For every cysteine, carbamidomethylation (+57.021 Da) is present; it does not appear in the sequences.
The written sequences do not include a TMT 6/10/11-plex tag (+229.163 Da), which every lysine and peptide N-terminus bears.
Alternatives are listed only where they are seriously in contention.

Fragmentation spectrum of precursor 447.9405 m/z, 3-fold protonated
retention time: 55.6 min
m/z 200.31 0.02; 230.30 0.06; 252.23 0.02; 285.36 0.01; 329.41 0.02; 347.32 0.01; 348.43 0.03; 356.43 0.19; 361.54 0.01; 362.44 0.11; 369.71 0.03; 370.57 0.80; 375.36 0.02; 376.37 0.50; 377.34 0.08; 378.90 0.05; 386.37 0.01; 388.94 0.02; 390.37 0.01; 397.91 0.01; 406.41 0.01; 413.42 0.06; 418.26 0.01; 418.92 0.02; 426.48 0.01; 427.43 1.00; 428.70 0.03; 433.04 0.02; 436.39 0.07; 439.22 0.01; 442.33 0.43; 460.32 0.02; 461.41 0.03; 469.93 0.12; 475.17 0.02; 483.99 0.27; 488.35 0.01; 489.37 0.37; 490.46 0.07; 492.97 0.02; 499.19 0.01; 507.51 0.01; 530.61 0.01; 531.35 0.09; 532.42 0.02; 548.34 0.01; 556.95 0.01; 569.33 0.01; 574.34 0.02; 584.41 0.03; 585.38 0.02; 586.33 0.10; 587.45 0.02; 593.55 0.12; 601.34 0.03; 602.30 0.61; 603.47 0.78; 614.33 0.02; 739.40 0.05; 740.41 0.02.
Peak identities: y1+ +K at 376.37; y2+ +I at 489.37; y3+ +N at 603.47; b2+ +VM at 460.32; b3+ +A at 531.35; b4+ +A at 602.30; b5+ +H at 739.40; b6++ +N at 427.43; b7++ +I at 483.99; y3-NH3+ at 586.33; y4-NH3++ at 362.44; b4-H2O+ at 584.41; b5++ or y4++ at 370.57; y1+ M+1 at 377.34; y2+ M+1 at 490.46; b3+ M+1 at 532.42; y3-NH3+ M+1 at 587.45
Peptide: VMAAHNIK (prob. 0.99)
Elemental formula: C54[13C]8H106N14[15N]2O14S
Monoisotopic mass: 1340.8004 Da
Mass error: -0.6 ppm
Explained intensity: 74%
Bonds covered: 6 of 7
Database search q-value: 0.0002
Protein match: Pyruvate, phosphate dikinase (PPDK, A0SNX6)
Precursor neutral mass: 1340.800 Da

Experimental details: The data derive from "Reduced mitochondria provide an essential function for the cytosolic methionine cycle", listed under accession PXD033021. The sample material stems from Paratrimastix pyriformis. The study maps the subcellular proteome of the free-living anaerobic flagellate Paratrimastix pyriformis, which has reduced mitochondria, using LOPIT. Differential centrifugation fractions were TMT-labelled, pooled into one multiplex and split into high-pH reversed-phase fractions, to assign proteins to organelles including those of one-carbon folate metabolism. Differential centrifugation fractions (9 pellets plus cytosol); SP3 trypsin digestion; TMT10plex labelling; pooled and high-pH reversed-phase fractionated into 8 fractions; nanoLC on 50 cm EASY-Spray column, Orbitrap Fusion SPS-MS3. Sample details: material: cells; tmt channels: differential centrifugation subcellular fractions (LOPIT). The peptides result from digestion with trypsin. The instrument in this experiment was Orbitrap Fusion; ions were fragmented by CID. Expect fragment mass errors of up to 0.5 m/z.